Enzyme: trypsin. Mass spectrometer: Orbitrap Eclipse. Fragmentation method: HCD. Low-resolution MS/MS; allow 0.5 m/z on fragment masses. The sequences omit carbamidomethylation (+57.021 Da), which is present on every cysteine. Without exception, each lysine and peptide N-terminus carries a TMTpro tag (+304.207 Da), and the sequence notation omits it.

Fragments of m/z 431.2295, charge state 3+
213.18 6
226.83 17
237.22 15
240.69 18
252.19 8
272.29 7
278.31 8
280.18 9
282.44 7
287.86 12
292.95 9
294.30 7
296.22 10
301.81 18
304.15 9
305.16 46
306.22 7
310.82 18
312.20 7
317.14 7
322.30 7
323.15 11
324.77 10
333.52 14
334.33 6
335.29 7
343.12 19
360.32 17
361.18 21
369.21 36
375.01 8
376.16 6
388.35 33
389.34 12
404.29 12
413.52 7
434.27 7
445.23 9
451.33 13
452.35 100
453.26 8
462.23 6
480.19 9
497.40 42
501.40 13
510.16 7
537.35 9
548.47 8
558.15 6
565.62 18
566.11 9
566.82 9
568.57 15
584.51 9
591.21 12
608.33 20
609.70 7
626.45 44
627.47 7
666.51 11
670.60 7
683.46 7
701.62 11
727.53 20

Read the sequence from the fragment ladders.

The precursor ion (m/z 431.2295, charge 3+) has a neutral mass of 1290.667 Da.

From a start of water plus a proton (19.018), the y ions read from the C-terminal end:
y2 312.20: +293.18 = a gap that could be H + R
y3 369.21: +57.01 = G
y4 497.40: +128.19 = Q
y5 626.45: +129.05 = E
y6 727.53: +101.08 = T
What remains between the final y ion and the whole peptide (MH+)? 564.14 = a gap that could be E + M, or F + L/I, or L/I + M(+15.99), or P + Y, after taking off the terminal +304.21

From the N-terminus, the b series, with one proton (1.007) as its origin:
b1 452.35: +451.34 = tentatively F, or M(+15.99), after taking off the terminal +304.21
b3 666.51: +214.16 = a gap that could be D + V, or L/I + T

Across the two ladders, b 452.35 to the complement of y 727.53: 112.80 = L/I

Result: (451.34 Da)LTEQG(293.18 Da), incomplete where a mass is shown. L stands for leucine or isoleucine, which have the same mass.

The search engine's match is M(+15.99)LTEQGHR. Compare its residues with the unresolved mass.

451.34 Da is (+304.21)-M(+15.99), whose residues add up to 451.243.
293.18 Da is HR, whose residues add up to 293.160.
The peptide's calculated mass is 1290.668 Da.

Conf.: very high, 99%
Assigned peaks: 312.20: y_2; 369.21: y_3; 497.40: y_4; 626.45: y_5; 727.53: y_6; 452.35: b_1; 666.51: b_3; 294.30: y_2-H2O; 453.26: b_1 M+1; 627.47: y_5 M+1